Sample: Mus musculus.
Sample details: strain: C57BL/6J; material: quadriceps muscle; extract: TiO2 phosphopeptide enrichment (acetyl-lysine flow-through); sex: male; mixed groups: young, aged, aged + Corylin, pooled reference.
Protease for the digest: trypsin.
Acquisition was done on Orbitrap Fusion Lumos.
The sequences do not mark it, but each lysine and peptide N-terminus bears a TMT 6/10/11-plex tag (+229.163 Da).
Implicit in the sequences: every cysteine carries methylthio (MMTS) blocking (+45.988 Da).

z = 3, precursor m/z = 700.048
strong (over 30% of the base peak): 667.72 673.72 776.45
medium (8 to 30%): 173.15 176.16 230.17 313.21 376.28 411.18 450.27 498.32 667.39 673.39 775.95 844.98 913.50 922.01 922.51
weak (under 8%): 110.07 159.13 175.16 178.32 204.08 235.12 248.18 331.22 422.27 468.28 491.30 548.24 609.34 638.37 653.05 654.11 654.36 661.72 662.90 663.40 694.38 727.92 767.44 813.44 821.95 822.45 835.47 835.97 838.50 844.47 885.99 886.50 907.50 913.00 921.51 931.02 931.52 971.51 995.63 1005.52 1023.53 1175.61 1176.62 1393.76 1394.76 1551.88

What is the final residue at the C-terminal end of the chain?
Residue: lysine (K).

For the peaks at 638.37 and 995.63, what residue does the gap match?
Gap: 357.26 | Match: lysine (K) with a TMT 6/10/11-plex tag | Residue mass: 357.26

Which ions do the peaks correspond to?
- y1+ +K, 376.28
- y2+ +D, 491.30
- y3+ +F, 638.37
- y4+ +K, 995.63
- y4++, 498.32
- y7++ +TLD, 662.90
- y9++ +PE, 775.95
- y10++ +H, 844.47
- b1+ +T(ph), 411.18
- b2+ +H, 548.24
- y10-H2O++, 835.47
- b2-H3PO4+, 450.27
- b7-H3PO4+, 1005.52
- prec-H3PO4+++, 667.39
- prec-NH3+++, 694.38
- immonium H, 110.07
- cleaved tag, 230.17
- y7++ M+1, 663.40
- y9++ M+1, 776.45
- y10-H2O++ M+1, 835.97
- y10++ M+1, 844.98

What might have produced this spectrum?
- T(ph)HPETLDKFDK (95%)